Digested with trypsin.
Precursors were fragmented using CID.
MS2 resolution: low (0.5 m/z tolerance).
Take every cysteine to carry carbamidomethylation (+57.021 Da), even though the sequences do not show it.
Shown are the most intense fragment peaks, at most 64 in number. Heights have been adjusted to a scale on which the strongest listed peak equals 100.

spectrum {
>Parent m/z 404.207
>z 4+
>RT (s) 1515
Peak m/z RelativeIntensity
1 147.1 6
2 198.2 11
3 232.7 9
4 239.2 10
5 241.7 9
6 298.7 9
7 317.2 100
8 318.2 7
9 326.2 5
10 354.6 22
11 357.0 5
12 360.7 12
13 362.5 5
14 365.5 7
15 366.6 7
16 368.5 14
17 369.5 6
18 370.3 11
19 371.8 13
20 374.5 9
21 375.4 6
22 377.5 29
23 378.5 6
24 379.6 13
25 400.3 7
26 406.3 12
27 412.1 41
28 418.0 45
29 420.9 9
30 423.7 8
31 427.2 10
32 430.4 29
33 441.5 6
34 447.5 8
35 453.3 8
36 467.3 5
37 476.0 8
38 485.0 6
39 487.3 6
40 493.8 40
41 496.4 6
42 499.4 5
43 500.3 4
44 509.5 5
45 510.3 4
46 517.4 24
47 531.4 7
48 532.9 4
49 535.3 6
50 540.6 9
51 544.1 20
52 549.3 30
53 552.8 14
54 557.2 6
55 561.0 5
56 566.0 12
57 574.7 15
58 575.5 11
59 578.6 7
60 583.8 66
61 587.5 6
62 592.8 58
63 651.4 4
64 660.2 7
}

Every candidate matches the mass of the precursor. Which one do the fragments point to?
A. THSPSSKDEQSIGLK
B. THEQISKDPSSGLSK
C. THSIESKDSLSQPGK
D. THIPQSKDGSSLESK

The answer is THSPSSKDEQSIGLK, option A.

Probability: 99%
Annotated peaks: y3 317.2; b11-H2O++ 583.8; b11++ 592.8; b10++ 549.3; y4 430.4; y5 517.4; y10++ 552.8; b2 239.2; b8++ 420.9; y1 147.1; b3 326.2